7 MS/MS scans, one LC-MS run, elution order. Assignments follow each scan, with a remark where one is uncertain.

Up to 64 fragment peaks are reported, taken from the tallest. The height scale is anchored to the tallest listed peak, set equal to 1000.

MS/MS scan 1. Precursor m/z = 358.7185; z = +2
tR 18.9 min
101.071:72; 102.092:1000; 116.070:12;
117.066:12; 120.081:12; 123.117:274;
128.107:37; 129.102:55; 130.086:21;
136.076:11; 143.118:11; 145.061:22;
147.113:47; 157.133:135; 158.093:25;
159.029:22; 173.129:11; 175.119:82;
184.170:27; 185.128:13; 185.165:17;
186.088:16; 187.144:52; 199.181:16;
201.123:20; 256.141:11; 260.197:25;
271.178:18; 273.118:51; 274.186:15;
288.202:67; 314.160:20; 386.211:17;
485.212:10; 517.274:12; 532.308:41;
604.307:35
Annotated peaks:
| m/z | ion |
|---|---|
| 101.07 | a1 |
| 129.10 | y1-H2O |
| 130.09 | y1-NH3 |
| 147.11 | y1 |
| 158.09 | a2 |
| 186.09 | b2 |
| 201.12 | y2-NH3 |
| 273.12 | b3 |
| 386.21 | b4 |
Matches: {"QGSLIAK": 0.35}

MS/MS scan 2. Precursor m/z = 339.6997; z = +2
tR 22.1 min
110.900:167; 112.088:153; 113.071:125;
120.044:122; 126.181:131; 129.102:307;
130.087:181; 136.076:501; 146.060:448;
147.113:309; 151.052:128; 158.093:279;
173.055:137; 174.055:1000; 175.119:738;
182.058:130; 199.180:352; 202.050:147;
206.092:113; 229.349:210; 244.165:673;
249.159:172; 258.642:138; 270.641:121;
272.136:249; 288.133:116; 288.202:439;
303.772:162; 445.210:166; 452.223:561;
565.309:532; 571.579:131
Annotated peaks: no assignments
Matches: no confident match

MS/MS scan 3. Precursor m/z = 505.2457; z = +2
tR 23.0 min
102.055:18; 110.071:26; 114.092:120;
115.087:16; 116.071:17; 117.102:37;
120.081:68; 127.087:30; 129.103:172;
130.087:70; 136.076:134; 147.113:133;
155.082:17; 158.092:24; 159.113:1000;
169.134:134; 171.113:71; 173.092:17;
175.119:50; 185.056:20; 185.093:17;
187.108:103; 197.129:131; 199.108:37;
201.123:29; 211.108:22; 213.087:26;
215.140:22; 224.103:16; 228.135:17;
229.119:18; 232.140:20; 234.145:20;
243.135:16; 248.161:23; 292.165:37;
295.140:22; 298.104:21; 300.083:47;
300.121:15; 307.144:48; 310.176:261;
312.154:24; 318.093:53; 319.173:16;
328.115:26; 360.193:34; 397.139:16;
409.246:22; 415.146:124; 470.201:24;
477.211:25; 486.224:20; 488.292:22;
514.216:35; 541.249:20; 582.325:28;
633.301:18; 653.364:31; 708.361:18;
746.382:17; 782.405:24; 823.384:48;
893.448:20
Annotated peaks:
| m/z | ion |
|---|---|
| 129.10 | y1-H2O |
| 130.09 | y1-NH3 |
| 136.08 | immonium Y |
| 147.11 | y1 |
| 159.11 | a2 |
| 169.13 | int. PV-CO |
| 185.09 | int. DP-CO |
| 187.11 | b2 |
| 197.13 | int. PV |
| 213.09 | int. DP |
| 292.17 | y2-H2O |
| 300.08 | int. DSD-H2O |
| 300.12 | int. SDP |
| 310.18 | y2 |
| 312.15 | int. DPV |
| 318.09 | int. DSD |
| 360.19 | int. PVY |
| 409.25 | y3 |
| 415.15 | int. DSDP |
| 708.36 | y6 |
| 823.38 | y7 |
Matches: {"SVDSDPVYK": 0.75}

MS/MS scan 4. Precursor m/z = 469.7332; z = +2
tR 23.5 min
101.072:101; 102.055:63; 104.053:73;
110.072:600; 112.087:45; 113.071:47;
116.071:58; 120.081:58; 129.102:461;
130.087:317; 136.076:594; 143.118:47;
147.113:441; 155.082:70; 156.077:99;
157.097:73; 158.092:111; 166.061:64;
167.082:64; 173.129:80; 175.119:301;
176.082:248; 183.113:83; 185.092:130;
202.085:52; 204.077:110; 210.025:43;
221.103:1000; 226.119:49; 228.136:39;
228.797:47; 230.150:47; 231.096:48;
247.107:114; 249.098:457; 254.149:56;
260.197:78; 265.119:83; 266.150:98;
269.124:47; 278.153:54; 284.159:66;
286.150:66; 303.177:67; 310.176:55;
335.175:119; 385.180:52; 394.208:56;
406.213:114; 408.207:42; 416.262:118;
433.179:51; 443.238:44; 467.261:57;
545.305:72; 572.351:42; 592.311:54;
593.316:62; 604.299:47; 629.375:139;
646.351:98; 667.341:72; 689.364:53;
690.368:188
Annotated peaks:
| m/z | ion |
|---|---|
| 101.07 | immonium Q |
| 102.06 | a1 |
| 112.09 | immonium R-NH3 |
| 136.08 | immonium Y |
| 158.09 | y1-NH3 |
| 175.12 | y1 |
| 265.12 | a2 |
| 286.15 | y2-NH3 |
| 303.18 | y2 |
| 416.26 | y3 |
| 545.31 | y4 |
| 646.35 | y5 |
Matches: {"EYTELQR": 0.85}

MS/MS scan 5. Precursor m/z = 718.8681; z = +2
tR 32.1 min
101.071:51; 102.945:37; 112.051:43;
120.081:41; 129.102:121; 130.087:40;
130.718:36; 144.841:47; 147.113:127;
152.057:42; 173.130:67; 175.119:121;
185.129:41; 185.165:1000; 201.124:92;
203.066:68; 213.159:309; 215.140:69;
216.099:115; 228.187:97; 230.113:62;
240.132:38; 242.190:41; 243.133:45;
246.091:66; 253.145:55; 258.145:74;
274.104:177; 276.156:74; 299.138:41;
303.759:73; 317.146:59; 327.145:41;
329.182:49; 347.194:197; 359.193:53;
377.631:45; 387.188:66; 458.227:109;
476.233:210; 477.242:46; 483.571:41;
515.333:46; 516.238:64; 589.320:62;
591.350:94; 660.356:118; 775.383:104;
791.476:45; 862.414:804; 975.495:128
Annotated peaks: no assignments
Matches: none found

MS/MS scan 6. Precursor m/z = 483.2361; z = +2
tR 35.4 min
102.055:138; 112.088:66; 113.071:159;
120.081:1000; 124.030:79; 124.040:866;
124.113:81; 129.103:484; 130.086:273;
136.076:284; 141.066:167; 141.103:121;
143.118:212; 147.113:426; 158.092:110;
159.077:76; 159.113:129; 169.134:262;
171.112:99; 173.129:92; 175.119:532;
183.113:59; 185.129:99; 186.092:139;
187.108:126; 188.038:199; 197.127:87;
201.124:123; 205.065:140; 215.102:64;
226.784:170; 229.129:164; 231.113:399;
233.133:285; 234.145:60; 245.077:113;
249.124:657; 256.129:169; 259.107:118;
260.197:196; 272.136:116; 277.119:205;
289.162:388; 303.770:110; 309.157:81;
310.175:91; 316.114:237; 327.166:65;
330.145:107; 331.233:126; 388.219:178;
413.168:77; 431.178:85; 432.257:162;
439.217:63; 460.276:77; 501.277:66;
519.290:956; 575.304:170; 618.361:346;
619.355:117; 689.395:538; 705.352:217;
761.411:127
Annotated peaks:
| m/z | ion |
|---|---|
| 102.06 | immonium E |
| 129.10 | y1-H2O |
| 130.09 | y1-NH3 |
| 141.07 | b2-CH4SO |
| 147.11 | y1 |
| 205.07 | b2 |
| 260.20 | y2 |
| 327.17 | b4-CH4SO |
| 331.23 | y3 |
| 460.28 | y4 |
| 575.30 | y5 |
| 761.41 | y7 |
Matches: {"GM[Oxidation]SVDEALK": 0.90}

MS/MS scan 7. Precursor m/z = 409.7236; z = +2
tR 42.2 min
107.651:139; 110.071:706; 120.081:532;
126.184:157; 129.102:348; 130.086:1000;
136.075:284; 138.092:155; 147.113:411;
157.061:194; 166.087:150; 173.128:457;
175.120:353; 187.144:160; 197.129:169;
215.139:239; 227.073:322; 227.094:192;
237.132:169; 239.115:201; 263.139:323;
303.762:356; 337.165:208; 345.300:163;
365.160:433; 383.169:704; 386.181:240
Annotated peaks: no assignments
Matches: unknown

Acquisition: The analysed material came from Drosophila melanogaster. The study asks how Drosophila Neuroligin 2 (DNlg2) controls F-actin assembly at the neuromuscular junction. Mass spectrometry was used to find DNlg2-interacting proteins. One experiment used GFP-Trap pull-down of EGFP-tagged DNlg2 against a GFP-only control. The other used GST pull-downs of the extracellular and intracellular DNlg2 fragments incubated with adult fly head lysate. The digest was prepared with trypsin. Fragmentation by HCD; spectra measured on Q Exactive.